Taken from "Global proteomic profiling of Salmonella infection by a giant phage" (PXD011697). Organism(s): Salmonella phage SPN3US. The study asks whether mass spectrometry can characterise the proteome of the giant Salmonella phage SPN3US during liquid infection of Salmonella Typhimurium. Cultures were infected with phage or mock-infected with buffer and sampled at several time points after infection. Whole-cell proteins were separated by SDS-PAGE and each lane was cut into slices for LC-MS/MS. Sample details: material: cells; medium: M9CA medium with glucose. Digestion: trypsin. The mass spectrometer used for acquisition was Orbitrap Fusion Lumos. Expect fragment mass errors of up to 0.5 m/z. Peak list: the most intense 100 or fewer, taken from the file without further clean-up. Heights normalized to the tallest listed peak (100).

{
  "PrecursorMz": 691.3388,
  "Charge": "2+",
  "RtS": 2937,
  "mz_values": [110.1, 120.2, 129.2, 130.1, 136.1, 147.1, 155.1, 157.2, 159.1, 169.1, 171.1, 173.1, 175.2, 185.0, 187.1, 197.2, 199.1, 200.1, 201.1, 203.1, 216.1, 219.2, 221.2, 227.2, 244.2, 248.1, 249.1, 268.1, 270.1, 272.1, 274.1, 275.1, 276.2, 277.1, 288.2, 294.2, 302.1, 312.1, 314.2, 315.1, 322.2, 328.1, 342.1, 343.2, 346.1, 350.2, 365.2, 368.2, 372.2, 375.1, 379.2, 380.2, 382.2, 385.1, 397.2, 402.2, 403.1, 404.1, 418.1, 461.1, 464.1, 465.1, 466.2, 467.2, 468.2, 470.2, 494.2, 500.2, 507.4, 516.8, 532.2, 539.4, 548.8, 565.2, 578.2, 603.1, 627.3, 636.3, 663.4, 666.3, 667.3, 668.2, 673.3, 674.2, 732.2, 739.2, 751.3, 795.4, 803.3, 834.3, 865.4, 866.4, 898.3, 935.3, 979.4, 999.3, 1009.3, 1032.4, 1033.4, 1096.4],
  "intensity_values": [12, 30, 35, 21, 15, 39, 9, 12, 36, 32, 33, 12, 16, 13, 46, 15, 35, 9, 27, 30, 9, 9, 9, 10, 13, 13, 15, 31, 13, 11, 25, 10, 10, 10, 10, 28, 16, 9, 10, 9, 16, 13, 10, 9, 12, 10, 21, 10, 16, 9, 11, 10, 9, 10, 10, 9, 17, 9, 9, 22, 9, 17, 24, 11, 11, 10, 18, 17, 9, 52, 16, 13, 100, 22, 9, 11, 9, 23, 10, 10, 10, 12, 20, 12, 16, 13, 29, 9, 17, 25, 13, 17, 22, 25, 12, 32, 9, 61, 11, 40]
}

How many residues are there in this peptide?
The peptide has 13 residues.

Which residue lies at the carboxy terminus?
Lysine (K).

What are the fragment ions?
m/z 147.1: y1 +K
m/z 294.2: y2 +F
m/z 494.2: y4 +EA
m/z 565.2: y5 +A
m/z 636.3: y6 +A
m/z 751.3: y7 +D
m/z 898.3: y8 +M[Oxidation]
m/z 999.3: y9 +T
m/z 1096.4: y10 +P
m/z 548.8: y10++
m/z 187.1: b2 +VS
m/z 129.2: y1-H2O
m/z 276.2: y2-H2O
m/z 169.1: b2-H2O
m/z 268.1: b3-H2O
m/z 466.2: b5-H2O
m/z 159.1: a2
m/z 365.2: y3 or b4-H2O
m/z 120.2: imm. F

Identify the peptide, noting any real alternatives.
1. VSVPTM[Oxidation]DAAEAFK - secure